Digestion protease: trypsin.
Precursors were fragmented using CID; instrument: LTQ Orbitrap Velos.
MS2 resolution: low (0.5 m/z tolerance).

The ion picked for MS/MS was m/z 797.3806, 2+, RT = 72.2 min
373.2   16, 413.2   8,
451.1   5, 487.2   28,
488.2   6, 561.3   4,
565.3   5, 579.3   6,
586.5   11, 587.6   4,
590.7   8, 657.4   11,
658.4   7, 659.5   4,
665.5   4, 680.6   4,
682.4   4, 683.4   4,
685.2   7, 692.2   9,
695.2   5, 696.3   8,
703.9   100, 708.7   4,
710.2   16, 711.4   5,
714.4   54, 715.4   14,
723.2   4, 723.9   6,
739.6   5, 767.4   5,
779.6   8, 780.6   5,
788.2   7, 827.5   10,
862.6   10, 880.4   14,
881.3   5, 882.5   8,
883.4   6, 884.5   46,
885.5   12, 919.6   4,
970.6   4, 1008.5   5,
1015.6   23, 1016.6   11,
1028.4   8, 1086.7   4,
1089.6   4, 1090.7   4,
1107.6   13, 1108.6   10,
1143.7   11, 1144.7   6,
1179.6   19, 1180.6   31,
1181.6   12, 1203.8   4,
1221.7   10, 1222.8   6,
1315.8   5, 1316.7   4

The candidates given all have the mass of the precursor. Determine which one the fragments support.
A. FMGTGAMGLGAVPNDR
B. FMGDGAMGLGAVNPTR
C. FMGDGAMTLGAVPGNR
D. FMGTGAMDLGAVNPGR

Best fit: B
Totals of matched b and y ions: 6 for A, 21 for B, 10 for C and 6 for D.

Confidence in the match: near certain, 99%
Annotated peaks:
373.2,y3
451.1,b4
487.2,y4
488.2,y4+i
561.3,b6-H2O
579.3,b6
586.5,y5
587.6,y5+i
657.4,y6
682.4,a7
692.2,b7-H2O
710.2,b7
711.4,b7+i
714.4,y7
715.4,y7+i
723.9,y15²⁺
767.4,b8
827.5,y8
880.4,b9
881.3,b9+i
884.5,y9
885.5,y9+i
1008.5,b11
1015.6,y10
1016.6,y10+i
1086.7,y11
1089.6,b12-H2O
1107.6,b12
1108.6,b12+i
1143.7,y12
1144.7,y12+i
1221.7,b13
1222.8,b13+i
1315.8,y14
1316.7,y14+i